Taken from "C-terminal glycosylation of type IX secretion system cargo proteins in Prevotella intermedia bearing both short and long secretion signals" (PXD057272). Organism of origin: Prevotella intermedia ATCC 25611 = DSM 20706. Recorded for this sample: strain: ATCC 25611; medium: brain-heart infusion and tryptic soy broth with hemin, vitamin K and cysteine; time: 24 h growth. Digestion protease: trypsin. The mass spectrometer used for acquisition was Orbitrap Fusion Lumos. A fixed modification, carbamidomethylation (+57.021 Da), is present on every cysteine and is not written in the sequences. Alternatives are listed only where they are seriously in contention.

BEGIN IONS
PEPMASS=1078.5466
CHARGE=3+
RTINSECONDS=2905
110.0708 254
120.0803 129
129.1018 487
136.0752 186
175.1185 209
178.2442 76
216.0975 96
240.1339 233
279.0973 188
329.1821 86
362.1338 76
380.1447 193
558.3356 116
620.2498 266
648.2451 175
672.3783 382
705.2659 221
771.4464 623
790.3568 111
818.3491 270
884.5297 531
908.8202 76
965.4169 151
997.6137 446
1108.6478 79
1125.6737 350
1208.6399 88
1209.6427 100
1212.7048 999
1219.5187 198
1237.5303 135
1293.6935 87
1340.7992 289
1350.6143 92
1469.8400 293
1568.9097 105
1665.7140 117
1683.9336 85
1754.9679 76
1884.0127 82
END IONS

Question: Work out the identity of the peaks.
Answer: 175.1185 y1+ | 558.3356 y5+ | 672.3783 y6+ | 771.4464 y7+ | 884.5297 y8+ | 997.6137 y9+ | 1125.6737 y10+ | 1212.7048 y11+ | 1340.7992 y12+ | 1469.8400 y13+ | 1568.9097 y14+ | 1683.9336 y15+ | 1754.9679 y16+ | 1884.0127 y17+ | 1208.6399 y22++ | 1293.6935 y24++ | 279.0973 b2+ | 380.1447 b3+ | 648.2451 b5+ | 705.2659 b6+ | 818.3491 b7+ | 965.4169 b8+ | 1237.5303 b11+ | 1350.6143 b12+ | 1665.7140 b15+ | 1108.6478 y10-NH3+ | 362.1338 b3-H2O+ | 1219.5187 b11-H2O+ | 620.2498 a5+ | 790.3568 a7+ | 216.0975 internal SQ | 329.1821 internal SQL | 110.0708 Imm-H | 120.0803 Imm-F | 136.0752 Imm-Y

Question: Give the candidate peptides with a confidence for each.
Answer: YDTMHGIFNGTIEADVEKSQLIVNGNVIR (confidence 0.99)

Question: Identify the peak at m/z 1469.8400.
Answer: You are looking at y13+ at m/z 1469.8400, which corresponds to the last 13 residues (EKSQLIVNGNVIR), charge 1+.

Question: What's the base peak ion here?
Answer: The ion y11+ gives the peak at m/z 1212.7048; it corresponds to the last 11 residues (SQLIVNGNVIR), charge 1+.